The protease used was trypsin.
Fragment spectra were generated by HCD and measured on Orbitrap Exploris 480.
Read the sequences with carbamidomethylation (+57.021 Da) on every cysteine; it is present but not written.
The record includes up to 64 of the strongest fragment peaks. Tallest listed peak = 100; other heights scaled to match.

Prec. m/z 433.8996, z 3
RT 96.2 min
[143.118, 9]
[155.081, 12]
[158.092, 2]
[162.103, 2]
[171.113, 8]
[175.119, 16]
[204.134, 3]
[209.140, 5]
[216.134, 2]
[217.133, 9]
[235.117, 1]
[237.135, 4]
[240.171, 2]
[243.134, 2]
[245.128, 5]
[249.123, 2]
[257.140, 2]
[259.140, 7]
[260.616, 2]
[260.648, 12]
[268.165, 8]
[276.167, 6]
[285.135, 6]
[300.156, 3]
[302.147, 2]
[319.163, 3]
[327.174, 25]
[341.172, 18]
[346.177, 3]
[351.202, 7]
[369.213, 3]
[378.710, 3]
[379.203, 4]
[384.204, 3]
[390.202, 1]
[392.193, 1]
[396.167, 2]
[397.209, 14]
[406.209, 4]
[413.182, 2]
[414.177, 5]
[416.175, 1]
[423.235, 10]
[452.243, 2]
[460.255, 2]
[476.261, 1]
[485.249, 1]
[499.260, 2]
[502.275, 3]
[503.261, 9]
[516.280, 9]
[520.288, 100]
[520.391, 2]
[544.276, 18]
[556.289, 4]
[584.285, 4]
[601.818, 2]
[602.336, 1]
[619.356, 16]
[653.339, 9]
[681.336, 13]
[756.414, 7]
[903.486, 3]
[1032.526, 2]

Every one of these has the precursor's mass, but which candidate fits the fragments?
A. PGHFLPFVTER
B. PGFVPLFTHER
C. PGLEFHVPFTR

C (PGLEFHVPFTR). How many b and y ions does each candidate match? 3 for A, 4 for B and 18 for C.

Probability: 0.99
Fragment assignments:
175.119 → y1
276.167 → y2
423.235 → y3
520.288 → y4
260.648 → y4²⁺
619.356 → y5
756.414 → y6
378.710 → y6²⁺
903.486 → y7
452.243 → y7²⁺
1032.526 → y8
601.818 → y10²⁺
155.081 → b2
268.165 → b3
397.209 → b4
544.276 → b5
681.336 → b6
341.172 → b6²⁺
158.092 → y1-NH3
259.140 → y2-NH3
406.209 → y3-NH3
502.275 → y4-H2O
503.261 → y4-NH3
602.336 → y5-NH3
240.171 → a3
369.213 → a4
516.280 → a5
653.339 → a6
143.118 → internal GL-CO
171.113 → internal GL
209.140 → internal HV-CO
217.133 → internal PF-CO
237.135 → internal HV
243.134 → internal LE
245.128 → internal PF
249.123 → internal FT
257.140 → internal FH-CO
285.135 → internal FH
300.156 → internal GLE
346.177 → internal PFT
384.204 → internal FHV
390.202 → internal LEF
396.167 → internal EFH-H2O
414.177 → internal EFH